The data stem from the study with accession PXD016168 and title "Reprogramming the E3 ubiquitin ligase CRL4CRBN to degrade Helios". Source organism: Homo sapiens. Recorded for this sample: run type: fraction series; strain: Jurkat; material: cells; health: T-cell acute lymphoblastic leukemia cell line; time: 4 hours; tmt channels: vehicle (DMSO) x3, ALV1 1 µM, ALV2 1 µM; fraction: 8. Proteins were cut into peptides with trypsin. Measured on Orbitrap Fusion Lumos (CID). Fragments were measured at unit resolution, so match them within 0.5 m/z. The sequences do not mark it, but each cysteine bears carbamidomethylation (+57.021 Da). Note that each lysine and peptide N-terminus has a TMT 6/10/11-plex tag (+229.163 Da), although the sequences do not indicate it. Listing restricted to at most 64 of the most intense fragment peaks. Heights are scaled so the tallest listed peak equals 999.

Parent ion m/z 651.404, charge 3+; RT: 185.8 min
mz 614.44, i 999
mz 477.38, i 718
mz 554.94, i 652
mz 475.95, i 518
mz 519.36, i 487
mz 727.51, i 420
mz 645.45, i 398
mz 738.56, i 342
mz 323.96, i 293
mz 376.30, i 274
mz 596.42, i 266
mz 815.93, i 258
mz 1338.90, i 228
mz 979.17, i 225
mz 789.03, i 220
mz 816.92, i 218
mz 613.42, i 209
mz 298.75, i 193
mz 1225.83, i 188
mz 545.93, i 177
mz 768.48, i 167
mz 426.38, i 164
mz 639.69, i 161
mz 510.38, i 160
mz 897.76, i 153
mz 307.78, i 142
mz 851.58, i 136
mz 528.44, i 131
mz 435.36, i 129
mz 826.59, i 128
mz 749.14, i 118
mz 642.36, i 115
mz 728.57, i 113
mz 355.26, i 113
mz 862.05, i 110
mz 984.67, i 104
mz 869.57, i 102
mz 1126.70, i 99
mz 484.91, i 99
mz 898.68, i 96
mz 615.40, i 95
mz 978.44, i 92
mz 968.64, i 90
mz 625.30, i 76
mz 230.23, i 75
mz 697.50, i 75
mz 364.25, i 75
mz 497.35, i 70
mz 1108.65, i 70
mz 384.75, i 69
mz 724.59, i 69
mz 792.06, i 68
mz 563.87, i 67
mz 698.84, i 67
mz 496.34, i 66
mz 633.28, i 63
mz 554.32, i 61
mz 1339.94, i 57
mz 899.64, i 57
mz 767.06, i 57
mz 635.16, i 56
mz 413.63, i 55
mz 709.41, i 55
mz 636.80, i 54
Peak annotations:
376.30,y1 +K
477.38,y2 +T
614.44,y3 +H
307.78,y3++
727.51,y4 +L
364.25,y4++
826.59,y5 +V
897.76,y6 +A
984.67,y7 +S
497.35,b3 +PGI
697.50,b5 +SL
768.48,b6 +A
384.75,b6++
869.57,b7 +T
435.36,b7++
968.64,b8 +V
484.91,b8++
528.44,b9++ +S
1126.70,b10 +A
563.87,b10++
1225.83,b11 +V
613.42,b11++
1338.90,b12 +L
738.56,b13++ +H
789.03,b14++ +T
596.42,y3-H2O
709.41,y4-H2O
851.58,b7-H2O
426.38,b7-H2O++
475.95,b8-H2O++
519.36,b9-H2O++
1108.65,b10-H2O
554.94,b10-H2O++
645.45,parent-H2O+++
615.40,y3 isotope
898.68,y6 isotope
1339.94,b12 isotope
Plausible peptides:
* PGISLATVSAVLHTK (99%)
Chemical formula: C83[13C]8H156N20[15N]2O24 | Calculated mass: 1951.1872 Da | Matched intensity: 72% | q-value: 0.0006 | From protein: Integrator complex subunit 9 (INTS9, Q9NV88) | Location: 533-547